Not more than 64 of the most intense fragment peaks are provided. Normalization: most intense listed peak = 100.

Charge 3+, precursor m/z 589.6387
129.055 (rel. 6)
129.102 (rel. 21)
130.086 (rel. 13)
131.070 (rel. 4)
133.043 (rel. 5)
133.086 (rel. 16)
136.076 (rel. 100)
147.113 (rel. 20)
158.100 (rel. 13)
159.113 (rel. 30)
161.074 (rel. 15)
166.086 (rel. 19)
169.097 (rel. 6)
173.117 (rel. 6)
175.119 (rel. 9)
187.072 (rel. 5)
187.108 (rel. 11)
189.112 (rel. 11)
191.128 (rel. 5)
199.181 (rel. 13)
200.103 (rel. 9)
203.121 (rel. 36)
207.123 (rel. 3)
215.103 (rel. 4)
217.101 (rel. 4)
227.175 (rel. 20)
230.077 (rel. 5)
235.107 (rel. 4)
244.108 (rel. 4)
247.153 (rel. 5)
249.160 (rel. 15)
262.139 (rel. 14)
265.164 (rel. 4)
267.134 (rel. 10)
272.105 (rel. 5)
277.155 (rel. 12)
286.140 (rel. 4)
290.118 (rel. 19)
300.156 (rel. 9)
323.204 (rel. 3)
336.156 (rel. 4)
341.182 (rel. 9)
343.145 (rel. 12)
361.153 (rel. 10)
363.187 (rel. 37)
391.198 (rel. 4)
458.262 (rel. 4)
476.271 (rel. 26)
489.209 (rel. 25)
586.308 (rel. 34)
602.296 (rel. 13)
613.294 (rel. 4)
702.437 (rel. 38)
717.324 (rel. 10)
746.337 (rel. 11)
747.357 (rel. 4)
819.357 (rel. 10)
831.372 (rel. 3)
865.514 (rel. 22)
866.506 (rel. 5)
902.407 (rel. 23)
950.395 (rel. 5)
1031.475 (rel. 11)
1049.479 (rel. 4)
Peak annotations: y(1) +K at 147.11 | y(2) +D at 262.14 | y(3) +T at 363.19 | y(4) +L at 476.27 | y(6) +IL at 702.44 | y(7) +Y at 865.51 | b(2) +[Carbamidomethyl]-MT at 290.12 | b(3) +A at 361.15 | b(4) +Q at 489.21 | b(5) +L at 602.30 | b(6) +D at 717.32 | b(7) +N at 831.37 | b(8) +A at 902.41 | y(1)-H2O at 129.10 | y(1)-NH3 at 130.09 | y(4)-H2O at 458.26 | b(2)-H2O at 272.11 | b(3)-H2O at 343.15 | a(1) at 161.07 | internal IL-CO at 199.18 | internal AQ at 200.10 | internal IL at 227.18 | internal DN at 230.08 | internal AY at 235.11 | internal YI-CO at 249.16 | internal YI at 277.16 | immonium Y at 136.08 | y(7) iso1 at 866.51
Possible identities: {"[Carbamidomethyl]-MTAQLDNAYILLTDK": 0.65, "M[Carbamidomethyl]TAQLDNAYILLTDK": 0.05}
Precursor neutral mass: 1765.894 Da

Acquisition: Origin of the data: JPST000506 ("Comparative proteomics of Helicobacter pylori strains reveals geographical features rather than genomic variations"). Recorded for this sample: organism: Helicobacter pylori. The peptides result from digestion with trypsin.